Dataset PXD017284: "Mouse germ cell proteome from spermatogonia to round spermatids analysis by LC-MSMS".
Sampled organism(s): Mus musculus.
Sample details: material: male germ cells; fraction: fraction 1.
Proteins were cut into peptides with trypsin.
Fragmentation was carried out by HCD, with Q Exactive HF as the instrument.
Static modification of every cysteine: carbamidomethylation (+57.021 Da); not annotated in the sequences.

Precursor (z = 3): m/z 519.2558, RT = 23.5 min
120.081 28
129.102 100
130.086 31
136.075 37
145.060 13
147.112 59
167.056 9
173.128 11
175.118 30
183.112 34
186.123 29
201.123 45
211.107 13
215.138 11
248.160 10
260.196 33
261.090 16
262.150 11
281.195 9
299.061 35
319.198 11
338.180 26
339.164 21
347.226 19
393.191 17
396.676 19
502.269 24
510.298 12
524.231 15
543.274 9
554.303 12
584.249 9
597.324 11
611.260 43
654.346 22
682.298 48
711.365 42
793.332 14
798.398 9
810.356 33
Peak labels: {"147.112": "y1 +K", "260.196": "y2 +I", "347.226": "y3 +S", "510.298": "y4 +Y", "597.324": "y5 +S", "654.346": "y6 +G", "711.365": "y7 +G", "798.398": "y8 +S", "186.123": "b2 +GK", "543.274": "b5 +IED", "129.102": "y1-H2O", "130.086": "y1-NH3", "281.195": "b3-H2O", "136.075": "imm Y"}
Call: GKIEDTGGSGGSYSIK
Confidence: 99%
Modified residues: none | Calculated mass: 1554.7526 Da | Precursor mass error: -4.5 ppm | Backbone bonds with an ion: 10 of 15 | Protein: Beclin-1 (Becn1, O88597) | Taxon: Mus musculus